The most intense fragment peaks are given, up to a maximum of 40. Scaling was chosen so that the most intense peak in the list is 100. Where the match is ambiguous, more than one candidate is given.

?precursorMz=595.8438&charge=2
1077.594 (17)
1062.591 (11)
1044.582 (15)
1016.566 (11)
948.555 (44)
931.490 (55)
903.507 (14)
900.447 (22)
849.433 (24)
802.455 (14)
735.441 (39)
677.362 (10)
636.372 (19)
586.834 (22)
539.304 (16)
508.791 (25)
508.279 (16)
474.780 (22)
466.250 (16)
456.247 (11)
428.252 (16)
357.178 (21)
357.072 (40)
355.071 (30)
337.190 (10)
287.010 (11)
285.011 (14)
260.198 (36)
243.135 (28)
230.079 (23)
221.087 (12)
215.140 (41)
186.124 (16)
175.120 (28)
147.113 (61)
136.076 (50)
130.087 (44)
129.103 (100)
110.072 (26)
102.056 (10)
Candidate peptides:
  LENVVKPEIK and a sodium ion in place of a proton (+21.982 Da), position not fixed by the fragments, 90%
Protein match: ATP synthase subunit 5, mitochondrial (ATP5, P09457); Residues: 172-181; Organism: Saccharomyces cerevisiae
Peak annotations:
mz,ion
129.103,y1-H2O
147.113,y1
931.490,b8
130.087,y1-NH3
948.555,y8
215.140,a2
735.441,y6
260.198,y2
243.135,b2
474.780,y8(2+)
586.834,precursor-H2O(2+)
357.178,b3
636.372,y5
1077.594,y9
466.250,b8(2+)
508.279,y4
539.304,y9(2+)
428.252,a4
1044.582,b9
456.247,b4
102.056,immonium E

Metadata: Sample origin: Saccharomyces cerevisiae. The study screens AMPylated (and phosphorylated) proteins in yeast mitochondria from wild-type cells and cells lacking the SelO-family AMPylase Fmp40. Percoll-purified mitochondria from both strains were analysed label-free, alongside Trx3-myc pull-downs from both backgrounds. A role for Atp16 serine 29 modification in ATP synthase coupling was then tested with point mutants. Experimental condition: material: mitochondria; genotype: fmp40 deletion; method: Orbitrap Exploris 480, DDA positive mode. Protease used: trypsin. Fragmentation used: HCD.